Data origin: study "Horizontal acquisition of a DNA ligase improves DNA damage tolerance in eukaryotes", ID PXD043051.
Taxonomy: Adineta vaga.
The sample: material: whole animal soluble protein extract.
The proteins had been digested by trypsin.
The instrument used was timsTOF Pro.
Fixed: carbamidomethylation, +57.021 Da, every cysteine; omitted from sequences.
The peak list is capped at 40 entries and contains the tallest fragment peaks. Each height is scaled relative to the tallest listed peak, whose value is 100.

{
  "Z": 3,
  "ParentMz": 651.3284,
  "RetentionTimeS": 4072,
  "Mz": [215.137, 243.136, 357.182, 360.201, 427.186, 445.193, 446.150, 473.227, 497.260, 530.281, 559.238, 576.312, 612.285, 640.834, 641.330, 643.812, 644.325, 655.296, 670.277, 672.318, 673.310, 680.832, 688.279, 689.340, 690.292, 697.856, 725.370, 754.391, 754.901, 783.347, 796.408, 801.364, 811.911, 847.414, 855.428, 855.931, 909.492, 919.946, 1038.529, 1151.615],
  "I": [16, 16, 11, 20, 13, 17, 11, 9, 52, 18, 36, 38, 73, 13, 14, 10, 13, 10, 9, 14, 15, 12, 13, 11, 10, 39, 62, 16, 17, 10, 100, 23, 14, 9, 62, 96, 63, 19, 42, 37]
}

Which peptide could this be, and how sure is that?
#1 LESDINELEIALDHANR, confident

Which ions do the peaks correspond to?
360.201: y3 +ANR; 497.260: y4 +H; 612.285: y5 +D; 725.370: y6 +L; 796.408: y7 +A; 909.492: y8 +I; 1038.529: y9 +E; 1151.615: y10 +L; 576.312: y10(2+); 640.834: y11(2+) +E; 697.856: y12(2+) +N; 754.391: y13(2+) +I; 811.911: y14(2+) +D; 855.428: y15(2+) +S; 919.946: y16(2+) +E; 243.136: b2 +LE; 445.193: b4 +SD; 672.318: b6 +IN; 801.364: b7 +E; 689.340: y12-17(2+); 427.186: b4-18; 655.296: b6-17; 783.347: b7-18; 215.137: a2; 644.325: a6; 641.330: y11(2+) isotope; 855.931: y15(2+) isotope

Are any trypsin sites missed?
None.

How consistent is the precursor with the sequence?
The expected m/z is 651.3288, making the error -0.7 ppm.